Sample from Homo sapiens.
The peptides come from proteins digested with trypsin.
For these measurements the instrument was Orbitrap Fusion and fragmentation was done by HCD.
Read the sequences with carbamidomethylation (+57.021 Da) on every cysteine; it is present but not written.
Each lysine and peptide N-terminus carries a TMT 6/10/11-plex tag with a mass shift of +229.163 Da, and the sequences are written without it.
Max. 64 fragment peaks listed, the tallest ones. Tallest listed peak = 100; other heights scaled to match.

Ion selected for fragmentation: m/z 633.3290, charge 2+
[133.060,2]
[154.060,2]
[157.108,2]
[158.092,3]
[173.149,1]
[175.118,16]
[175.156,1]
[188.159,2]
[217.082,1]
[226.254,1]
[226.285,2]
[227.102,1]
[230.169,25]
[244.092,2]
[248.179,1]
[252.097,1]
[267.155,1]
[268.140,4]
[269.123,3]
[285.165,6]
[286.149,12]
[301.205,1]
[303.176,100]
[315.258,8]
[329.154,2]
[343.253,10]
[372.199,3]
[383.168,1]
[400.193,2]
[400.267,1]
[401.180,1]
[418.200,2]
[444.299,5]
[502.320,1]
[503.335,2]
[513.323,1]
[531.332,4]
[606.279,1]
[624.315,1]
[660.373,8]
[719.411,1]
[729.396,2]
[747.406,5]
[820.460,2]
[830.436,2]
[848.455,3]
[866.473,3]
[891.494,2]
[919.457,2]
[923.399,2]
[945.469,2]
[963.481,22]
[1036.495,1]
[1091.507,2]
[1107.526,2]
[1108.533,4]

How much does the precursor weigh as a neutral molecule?
1264.643 Da, from (m/z − 1.00728) × 2.

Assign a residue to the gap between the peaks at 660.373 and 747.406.
The observed gap, 87.033, agrees with the residue mass of serine (S), 87.032.

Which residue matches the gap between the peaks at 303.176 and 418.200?
The separation is 115.024, consistent with asparagine (N) with deamidation at residue mass 115.027.

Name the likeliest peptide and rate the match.
1) LTSESTN(+0.98)QR | near certain

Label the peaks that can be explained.
y1-H2O (157.108), y1-NH3 (158.092), y1 (175.118), int SE (217.082), whole tag (230.169), int N(+0.98)Q (244.092), y2-H2O (285.165), y2-NH3 (286.149), y2 (303.176), a1 (315.258), b1 (343.253), y3-H2O (400.193), y3-NH3 (401.180), y3 (418.200), b2 (444.299), a3 (503.335), b3-H2O (513.323), b3 (531.332), y5 (606.279), b4 (660.373), a5 (719.411), b5-H2O (729.396), b5 (747.406), a6 (820.460), b6-H2O (830.436), b6 (848.455), y8 (923.399), b7-H2O (945.469), b7 (963.481)

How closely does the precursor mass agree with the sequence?
Calculated m/z 633.3304 implies an error of -2.2 ppm.

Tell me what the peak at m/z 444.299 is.
That peak, m/z 444.299, is b2: the first 2 residues (LT), charge 1+.

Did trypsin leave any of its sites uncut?
No missed sites.

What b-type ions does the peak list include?
b1, b2, b3, b4, b5, b6 and b7.